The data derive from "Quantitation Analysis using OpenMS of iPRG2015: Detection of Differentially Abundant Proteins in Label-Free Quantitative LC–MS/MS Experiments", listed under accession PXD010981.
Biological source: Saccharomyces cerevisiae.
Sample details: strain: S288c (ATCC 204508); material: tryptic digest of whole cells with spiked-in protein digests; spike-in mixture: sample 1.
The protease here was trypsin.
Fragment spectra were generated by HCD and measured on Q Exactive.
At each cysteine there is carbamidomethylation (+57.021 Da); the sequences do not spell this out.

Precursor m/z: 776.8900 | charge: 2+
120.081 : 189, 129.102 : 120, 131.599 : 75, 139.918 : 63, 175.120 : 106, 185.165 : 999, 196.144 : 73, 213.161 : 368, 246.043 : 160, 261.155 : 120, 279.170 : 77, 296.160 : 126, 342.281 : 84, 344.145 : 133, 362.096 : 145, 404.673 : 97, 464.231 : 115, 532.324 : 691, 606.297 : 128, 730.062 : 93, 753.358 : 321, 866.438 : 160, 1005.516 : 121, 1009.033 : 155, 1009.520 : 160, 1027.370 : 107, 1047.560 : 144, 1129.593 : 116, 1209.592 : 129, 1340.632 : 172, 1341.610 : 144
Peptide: VIMDDLLFDMVNK (secure, 99%)
Formula: C69H113N15O21S2
Calculated mass: 1551.7677 Da
Mass error: -1.4 ppm
Explained intensity: 50%
Protein: Translation machinery-associated protein 64 (TMA64, Q04600)
Protein's organism: Saccharomyces cerevisiae
Ion assignments: [(120.081, "F immonium"), (129.102, "y1-H2O"), (185.165, "a2"), (213.161, "b2"), (261.155, "y2"), (344.145, "internal-DDL"), (606.297, "y5"), (753.358, "y6"), (866.438, "y7"), (1209.592, "y10"), (1340.632, "y11")]